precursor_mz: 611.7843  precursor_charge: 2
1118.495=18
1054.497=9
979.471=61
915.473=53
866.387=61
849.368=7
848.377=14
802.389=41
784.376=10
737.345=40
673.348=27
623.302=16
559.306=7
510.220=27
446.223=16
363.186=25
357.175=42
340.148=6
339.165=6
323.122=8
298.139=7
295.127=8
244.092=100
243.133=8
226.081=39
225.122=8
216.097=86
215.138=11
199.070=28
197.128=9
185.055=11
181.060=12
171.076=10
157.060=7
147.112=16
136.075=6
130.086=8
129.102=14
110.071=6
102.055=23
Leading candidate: NELENLM(+15.99)SEK
Assignment confidence: 99%
Mods: oxidation on M7; Formula: C49H83N13O21S; Monoisotopic mass: 1221.5547 Da; Error: -0.5 ppm; Share of listed intensity explained: 84%; Bond coverage: 7 of 9; Observed mass: 1221.554 Da; Order not fixed by the main ion series: N1-E2, S8-E9
Fragment matches:
* 244.092 = b(2)
* 216.097 = a(2)
* 866.387 = y(7)
* 979.471 = y(8)
* 915.473 = y(8)-CH4SO
* 357.175 = b(3)
* 802.389 = y(7)-CH4SO
* 737.345 = y(6)
* 226.081 = b(2)-H2O
* 510.220 = y(4)
* 673.348 = y(6)-CH4SO
* 363.186 = y(3)
* 102.055 = immonium E
* 147.112 = y(1)
* 623.302 = y(5)
* 446.223 = y(4)-CH4SO
* 129.102 = y(1)-H2O
* 848.377 = y(7)-H2O
* 215.138 = internal EL-CO
* 243.133 = internal EL
* 225.122 = internal EL-H2O
* 130.086 = y(1)-NH3
* 849.368 = y(7)-NH3
* 559.306 = y(5)-CH4SO
* 339.165 = b(3)-H2O
* 340.148 = b(3)-NH3

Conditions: Derived from Actinia fragacea. Sample conditions: extract: SDT buffer protein extract, trypsin digest. Digestion enzyme: trypsin. The mass spectrometer was Q Exactive HF.